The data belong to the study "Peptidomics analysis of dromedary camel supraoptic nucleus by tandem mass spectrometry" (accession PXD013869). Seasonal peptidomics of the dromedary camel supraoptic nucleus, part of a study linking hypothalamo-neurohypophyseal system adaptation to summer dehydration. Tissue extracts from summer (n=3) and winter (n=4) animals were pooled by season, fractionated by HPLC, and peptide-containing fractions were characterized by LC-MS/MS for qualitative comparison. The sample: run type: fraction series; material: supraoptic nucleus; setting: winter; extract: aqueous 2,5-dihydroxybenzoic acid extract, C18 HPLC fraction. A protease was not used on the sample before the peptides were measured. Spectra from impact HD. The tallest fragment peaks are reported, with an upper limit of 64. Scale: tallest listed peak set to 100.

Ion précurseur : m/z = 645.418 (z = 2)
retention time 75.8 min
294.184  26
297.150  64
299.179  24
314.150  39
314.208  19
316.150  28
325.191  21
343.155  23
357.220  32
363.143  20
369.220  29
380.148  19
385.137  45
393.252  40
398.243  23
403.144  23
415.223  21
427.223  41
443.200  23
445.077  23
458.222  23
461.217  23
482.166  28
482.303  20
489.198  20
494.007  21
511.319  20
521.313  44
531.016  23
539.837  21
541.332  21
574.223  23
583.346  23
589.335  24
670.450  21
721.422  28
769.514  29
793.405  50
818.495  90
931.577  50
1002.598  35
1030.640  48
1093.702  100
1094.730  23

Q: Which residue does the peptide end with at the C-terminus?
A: Leucine or isoleucine [L/I].

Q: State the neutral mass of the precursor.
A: By the relation M = (m/z − 1.00728) × 2, M is 1288.821 Da.

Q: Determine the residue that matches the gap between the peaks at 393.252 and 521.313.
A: The spacing of 128.061 matches glutamine (Q), whose residue mass is 128.059.

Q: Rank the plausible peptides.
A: {"VPPVQVSPLIKL": "98%"}

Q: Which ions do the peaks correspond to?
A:
670.450 y6
769.514 y7
1093.702 y10
294.184 b3
393.252 b4
521.313 b5
1030.640 b10
325.191 PVQ internal

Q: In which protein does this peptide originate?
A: ATP synthase F(0) complex subunit e, mitochondrial (Cadr_000002413, A0A5N4EFB2), residues 2 to 13.

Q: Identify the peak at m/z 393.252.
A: m/z 393.252 corresponds to b4, i.e. the first 4 residues (VPPV), charge 1+.

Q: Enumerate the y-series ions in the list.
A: y6, y7 and y10.